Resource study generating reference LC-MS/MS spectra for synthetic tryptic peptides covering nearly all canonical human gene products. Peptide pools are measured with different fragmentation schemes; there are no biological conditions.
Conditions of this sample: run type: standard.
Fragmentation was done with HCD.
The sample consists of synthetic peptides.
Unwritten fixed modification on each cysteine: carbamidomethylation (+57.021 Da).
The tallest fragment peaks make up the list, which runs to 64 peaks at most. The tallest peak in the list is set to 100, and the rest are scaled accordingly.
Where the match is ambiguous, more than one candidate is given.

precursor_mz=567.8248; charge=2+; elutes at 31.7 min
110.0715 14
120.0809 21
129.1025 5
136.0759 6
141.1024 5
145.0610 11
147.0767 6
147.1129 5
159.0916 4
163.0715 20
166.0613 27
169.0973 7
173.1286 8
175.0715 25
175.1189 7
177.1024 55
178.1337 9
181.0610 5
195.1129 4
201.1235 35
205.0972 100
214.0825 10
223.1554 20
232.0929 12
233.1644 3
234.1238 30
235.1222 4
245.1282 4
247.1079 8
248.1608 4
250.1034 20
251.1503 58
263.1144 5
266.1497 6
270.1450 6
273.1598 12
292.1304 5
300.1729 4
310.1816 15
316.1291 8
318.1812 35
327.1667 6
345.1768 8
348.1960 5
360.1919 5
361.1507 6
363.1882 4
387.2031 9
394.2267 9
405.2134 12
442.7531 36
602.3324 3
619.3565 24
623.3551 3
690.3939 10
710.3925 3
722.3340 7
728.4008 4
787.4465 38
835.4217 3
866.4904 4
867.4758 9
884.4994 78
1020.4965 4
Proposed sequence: LHPPAPFISR 0.99
Mods: none
Elemental formula: C54H83N15O12
Calculated monoisotopic mass: 1133.6346 Da
Error: +0.4 ppm
Bond coverage: 5 of 9
Precursor neutral mass: 1133.635 Da
Peaks accounted for: y1 = 175.12 | y5 = 619.36 | y5^2 = 310.18 | y6 = 690.39 | y7 = 787.45 | y7^2 = 394.23 | y8 = 884.50 | y8^2 = 442.75 | b2 = 251.15 | y5-NH3 = 602.33 | y8-H2O = 866.49 | y8-NH3 = 867.48 | a2 = 223.16 | internal-PPA = 266.15 | internal-PPAPFI = 623.36 | immonium H = 110.07 | immonium F = 120.08